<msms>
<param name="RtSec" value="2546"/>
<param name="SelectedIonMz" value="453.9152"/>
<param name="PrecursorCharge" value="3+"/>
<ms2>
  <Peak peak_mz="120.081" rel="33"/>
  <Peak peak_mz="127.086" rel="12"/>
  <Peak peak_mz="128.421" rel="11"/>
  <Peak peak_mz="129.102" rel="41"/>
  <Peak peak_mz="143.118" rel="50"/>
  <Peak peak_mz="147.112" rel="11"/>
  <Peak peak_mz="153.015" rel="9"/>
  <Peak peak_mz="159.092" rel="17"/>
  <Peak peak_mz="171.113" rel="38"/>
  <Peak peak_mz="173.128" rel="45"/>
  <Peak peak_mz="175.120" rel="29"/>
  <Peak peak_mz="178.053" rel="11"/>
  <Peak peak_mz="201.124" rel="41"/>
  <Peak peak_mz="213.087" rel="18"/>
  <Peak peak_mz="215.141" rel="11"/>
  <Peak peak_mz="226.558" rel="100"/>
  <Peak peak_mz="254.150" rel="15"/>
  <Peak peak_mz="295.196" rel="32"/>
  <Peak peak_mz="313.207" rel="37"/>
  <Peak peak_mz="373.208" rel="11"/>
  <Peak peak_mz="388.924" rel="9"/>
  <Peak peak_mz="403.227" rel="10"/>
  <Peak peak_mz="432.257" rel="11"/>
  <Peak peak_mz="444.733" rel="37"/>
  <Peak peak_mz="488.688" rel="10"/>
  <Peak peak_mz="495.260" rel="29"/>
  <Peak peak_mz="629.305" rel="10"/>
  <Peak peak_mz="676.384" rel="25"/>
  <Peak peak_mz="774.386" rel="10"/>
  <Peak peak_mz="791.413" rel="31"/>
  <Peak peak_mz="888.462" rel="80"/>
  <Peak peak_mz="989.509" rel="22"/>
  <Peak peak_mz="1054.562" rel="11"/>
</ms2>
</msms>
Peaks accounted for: 147.112 y1; 432.257 y3; 676.384 y5; 791.413 y6; 888.462 y7; 444.733 y7 2+; 989.509 y8; 495.260 y8 2+; 171.113 b2; 129.102 y1-H2O; 774.386 y6-NH3; 143.118 a2; 373.208 int. ASIT
Candidates, best first:
- VASITPDMLERK, 0.99
Matched intensity: 46%
Backbone bonds with an ion: 7 of 11
Neutral mass: 1358.724 Da
Order taken from the database: V1-A2, S3-I4, M8-L9, E10-R11

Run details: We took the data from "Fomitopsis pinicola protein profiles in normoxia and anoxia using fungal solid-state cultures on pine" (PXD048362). organism=Fomitopsis pinicola. Cleavage enzyme: trypsin. Data acquired on Orbitrap Exploris 480.